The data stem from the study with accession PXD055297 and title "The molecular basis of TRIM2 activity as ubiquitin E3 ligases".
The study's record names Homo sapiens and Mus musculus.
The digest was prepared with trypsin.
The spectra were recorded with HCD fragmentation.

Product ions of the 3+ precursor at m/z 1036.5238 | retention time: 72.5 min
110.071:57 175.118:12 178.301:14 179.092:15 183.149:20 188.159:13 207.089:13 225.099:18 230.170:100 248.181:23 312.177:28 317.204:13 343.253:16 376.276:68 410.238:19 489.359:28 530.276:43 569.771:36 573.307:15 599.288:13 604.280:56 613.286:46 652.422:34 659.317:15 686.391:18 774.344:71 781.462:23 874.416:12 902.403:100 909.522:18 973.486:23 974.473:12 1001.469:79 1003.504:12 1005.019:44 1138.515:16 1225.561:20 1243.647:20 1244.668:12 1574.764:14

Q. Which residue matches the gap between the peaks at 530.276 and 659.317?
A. Gap of 129.041 observed, consistent with residue mass 129.043 for glutamate (E).

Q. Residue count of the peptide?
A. Number of residues: 23.

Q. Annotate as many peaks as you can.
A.
y1 +K(tmt): 376.276
y2 +L: 489.359
y3 +Y: 652.422
y4 +E: 781.462
y5 +Q: 909.522
y8 +GNY: 1243.647
b3 +(tmt)-GQD: 530.276
b4 +E: 659.317
b5 +D: 774.344
b6 +Q: 902.403
b7 +V: 1001.469
b8++ +H: 569.771
b9 +S: 1225.561
b9++: 613.286
b9-H2O++: 604.280
internal HS-H2O: 207.089
internal HS: 225.099
internal PIAQ: 410.238
H immonium: 110.071
whole tag: 230.170

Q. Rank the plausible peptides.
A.
* (tmt)-GQDEDQVHSVPIAQMGNYQEYLK(tmt) (prob. 99%)